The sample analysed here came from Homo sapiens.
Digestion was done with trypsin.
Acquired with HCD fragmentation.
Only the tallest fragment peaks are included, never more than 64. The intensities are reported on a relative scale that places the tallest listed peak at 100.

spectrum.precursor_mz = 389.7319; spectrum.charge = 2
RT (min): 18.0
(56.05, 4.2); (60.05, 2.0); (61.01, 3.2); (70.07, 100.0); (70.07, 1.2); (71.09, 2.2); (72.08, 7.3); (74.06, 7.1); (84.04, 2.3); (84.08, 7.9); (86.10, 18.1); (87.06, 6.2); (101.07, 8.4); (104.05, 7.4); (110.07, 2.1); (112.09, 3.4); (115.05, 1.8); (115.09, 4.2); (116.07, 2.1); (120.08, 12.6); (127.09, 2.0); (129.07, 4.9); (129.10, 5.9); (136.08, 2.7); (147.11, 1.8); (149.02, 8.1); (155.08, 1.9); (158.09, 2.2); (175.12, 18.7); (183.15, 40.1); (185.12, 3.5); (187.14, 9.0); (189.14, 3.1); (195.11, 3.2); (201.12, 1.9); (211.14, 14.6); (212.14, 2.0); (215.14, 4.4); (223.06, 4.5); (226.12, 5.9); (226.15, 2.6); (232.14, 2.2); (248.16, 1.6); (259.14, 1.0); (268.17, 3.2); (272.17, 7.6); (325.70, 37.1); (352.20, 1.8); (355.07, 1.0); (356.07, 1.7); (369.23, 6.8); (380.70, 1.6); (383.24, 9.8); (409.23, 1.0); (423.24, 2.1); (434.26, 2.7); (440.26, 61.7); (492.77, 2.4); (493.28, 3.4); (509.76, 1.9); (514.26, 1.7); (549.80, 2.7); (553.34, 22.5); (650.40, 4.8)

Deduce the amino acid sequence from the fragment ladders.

Charge 2+ and m/z 389.7319 put the neutral mass of the precursor at 777.449 Da.

y ions, from the C-terminus, starting at water plus a proton (19.018):
y? 189.14: +170.12 = a gap that fits A + V, or G + L/I (order open)
y? 383.24: +194.10 = a gap that fits G + H, or P + P (order open)
y? 440.26: +57.02 = G
y? 553.34: +113.08 = L/I
y? 650.40: +97.06 = P
Step from the last y ion to MH+: 128.06 = a gap that fits Q, or A + G (order open)

b series from the N-terminal end, starting value H+ (1.007):
b? 129.07: +128.06 = a gap that fits Q, or A + G (order open)
b? 226.12: +97.05 = P
b? 493.28: +267.16 = a gap of unknown composition
Difference between MH+ less water and the last b ion: 267.17 = a gap of unknown composition

Between the cleavages of b 493.28 and y 383.24, by the precursor mass: 97.06 = P
Between the cleavages of b 493.28 and y 189.14, by the precursor mass: 97.04 = P

Result: [128.06]PLGPP[170.12], incomplete where a mass is shown. Any L could be I.

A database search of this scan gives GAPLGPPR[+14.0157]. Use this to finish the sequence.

GA accounts for the 128.06 gap (calc. 128.059).
R[+14.0157] accounts for the 170.12 gap (calc. 170.117).
Its calculated mass is 777.450 Da, and the precursor gives 777.449.

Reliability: 99%
Peak assignments: imm P at 70.07, y4 at 440.26, internal PL-CO at 183.15, y6 2+ at 325.70, y5 at 553.34, imm L/I at 86.10, internal PL at 211.14, y3 at 383.24, a2 at 101.07, b3 at 226.12, b2 at 129.07, y6 at 650.40, b6 at 493.28, internal PP at 195.11, internal PLG at 268.17, y1 at 189.14, y4-NH3 at 423.24, internal GP-CO at 127.09, internal GP at 155.08